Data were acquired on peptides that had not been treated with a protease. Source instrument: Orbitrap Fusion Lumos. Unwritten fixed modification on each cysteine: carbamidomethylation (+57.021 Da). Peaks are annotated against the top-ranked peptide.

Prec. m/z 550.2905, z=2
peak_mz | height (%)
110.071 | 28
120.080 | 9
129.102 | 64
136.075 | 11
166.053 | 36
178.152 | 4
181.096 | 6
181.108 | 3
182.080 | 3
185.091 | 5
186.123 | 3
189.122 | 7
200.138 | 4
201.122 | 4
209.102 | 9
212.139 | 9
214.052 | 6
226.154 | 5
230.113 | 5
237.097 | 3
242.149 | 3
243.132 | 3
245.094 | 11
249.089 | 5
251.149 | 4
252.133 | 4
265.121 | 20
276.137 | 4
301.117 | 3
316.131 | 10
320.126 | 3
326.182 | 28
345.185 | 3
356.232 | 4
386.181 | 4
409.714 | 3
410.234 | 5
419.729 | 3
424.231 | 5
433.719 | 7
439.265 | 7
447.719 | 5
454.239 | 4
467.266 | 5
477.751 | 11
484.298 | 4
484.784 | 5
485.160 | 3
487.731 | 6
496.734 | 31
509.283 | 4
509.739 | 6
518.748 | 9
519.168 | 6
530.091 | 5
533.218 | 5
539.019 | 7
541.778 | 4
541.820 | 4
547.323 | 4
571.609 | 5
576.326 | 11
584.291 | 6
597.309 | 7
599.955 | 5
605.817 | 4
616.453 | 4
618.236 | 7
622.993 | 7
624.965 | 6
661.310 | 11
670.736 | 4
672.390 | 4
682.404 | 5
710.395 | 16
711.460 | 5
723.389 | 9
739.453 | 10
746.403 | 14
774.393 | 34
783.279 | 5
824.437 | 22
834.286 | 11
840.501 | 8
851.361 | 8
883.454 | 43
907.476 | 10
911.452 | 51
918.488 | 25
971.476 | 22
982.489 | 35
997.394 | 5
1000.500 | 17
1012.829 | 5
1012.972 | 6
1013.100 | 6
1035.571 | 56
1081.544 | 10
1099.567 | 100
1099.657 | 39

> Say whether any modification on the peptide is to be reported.
Yes. To be listed: oxidation on M2.

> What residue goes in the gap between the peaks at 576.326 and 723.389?
The step is 147.063; phenylalanine (F) has residue mass 147.068 and matches it.

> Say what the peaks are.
{"imm(H)": 110.07, "imm(F)": 120.08, "y2": 189.12, "b2-CH4SO": 212.14, "b2": 276.14, "y3": 326.18, "int TFH": 386.18, "y4": 439.27, "b7-NH3(2+)": 447.72, "int M[Oxidation]TFH": 533.22, "precursor-NH3(2+)": 541.78, "y5": 576.33, "b5-CH4SO": 597.31, "b5": 661.31, "b6-CH4SO": 710.40, "y6": 723.39, "a6": 746.40, "b6": 774.39, "y7": 824.44, "a7": 883.45, "y8-CH4SO": 907.48, "b7": 911.45, "b8-CH4SO": 918.49, "y8": 971.48, "b8": 982.49, "precursor": 1099.57}

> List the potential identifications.
KM[Oxidation]TFHIHAV
How sure: almost certain

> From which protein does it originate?
Dynein axonemal assembly factor 9 (DNAAF9, Q5TEA3, Homo sapiens), residues 424 to 432.